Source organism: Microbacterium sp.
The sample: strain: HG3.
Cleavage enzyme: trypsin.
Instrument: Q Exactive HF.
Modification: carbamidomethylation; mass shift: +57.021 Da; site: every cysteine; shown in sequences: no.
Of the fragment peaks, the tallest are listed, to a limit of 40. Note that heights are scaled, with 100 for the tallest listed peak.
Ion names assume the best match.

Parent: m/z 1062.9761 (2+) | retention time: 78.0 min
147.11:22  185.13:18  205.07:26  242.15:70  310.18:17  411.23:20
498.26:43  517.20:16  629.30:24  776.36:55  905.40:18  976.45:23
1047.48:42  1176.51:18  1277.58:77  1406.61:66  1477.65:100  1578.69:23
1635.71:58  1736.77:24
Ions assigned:
147.11 → y1
310.18 → y2
411.23 → y3
498.26 → y4
629.30 → y5
776.36 → y6
905.40 → y7
976.45 → y8
1047.48 → y9
1176.51 → y10
1277.58 → y11
1406.61 → y12
1477.65 → y13
1578.69 → y14
1635.71 → y15
1736.77 → y16
185.13 → b2
242.15 → b3
205.07 → int GM[Oxidation]
Putative peptide: LAGM[Oxidation]TGTAETEAAEFMSTYK [0.90] / LSGMTGTAETEAAEFMSTYK [0.10]
The fragments do not clearly separate these candidates.
Molecular formula: C90H141N21O34S2; Monoisotopic mass: 2123.9391 Da; Matched intensity: 98%; Backbone bonds with an ion: 18 of 19; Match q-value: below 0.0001; Measured neutral mass: 2123.938 Da; Order taken from the database: L1-A2